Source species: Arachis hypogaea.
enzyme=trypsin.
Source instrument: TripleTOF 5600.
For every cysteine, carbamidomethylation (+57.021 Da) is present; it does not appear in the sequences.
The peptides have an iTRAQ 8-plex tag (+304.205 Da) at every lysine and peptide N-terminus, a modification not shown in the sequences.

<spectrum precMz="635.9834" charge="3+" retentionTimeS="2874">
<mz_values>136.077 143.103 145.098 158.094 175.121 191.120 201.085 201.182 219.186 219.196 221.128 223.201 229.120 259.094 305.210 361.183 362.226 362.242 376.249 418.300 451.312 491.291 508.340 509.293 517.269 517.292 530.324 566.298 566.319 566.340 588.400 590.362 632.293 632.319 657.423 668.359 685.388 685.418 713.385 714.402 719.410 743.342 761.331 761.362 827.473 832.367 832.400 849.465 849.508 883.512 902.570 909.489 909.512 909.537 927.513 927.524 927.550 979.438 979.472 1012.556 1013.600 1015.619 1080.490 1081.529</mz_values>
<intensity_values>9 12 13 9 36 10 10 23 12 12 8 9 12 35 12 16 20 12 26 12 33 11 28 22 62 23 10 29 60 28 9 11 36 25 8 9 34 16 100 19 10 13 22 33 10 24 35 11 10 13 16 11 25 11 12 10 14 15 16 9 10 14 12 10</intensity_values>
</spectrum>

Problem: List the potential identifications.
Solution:
- GFGFITFAEDGVADR, 0.99

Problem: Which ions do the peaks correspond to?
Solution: 158.094 is y1-NH3 | 175.121 is y1 | 305.210 is tag ion | 361.183 is y3 | 362.226 is b1 | 491.291 is b2-H2O | 509.293 is b2 | 517.269 is y5 | 566.319 is b3 | 632.293 is y6 | 685.388 is a4 | 713.385 is b4 | 743.342 is y7-H2O | 761.331 is y7 | 832.367 is y8 | 909.512 is b6-H2O | 927.524 is b6 | 979.438 is y9 | 1080.490 is y10

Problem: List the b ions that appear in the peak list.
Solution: b1, b2, b3, b4 and b6.

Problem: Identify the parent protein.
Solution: RRM domain-containing protein (Ahy_A09g043591, A0A445BIM5), residues 300 to 314.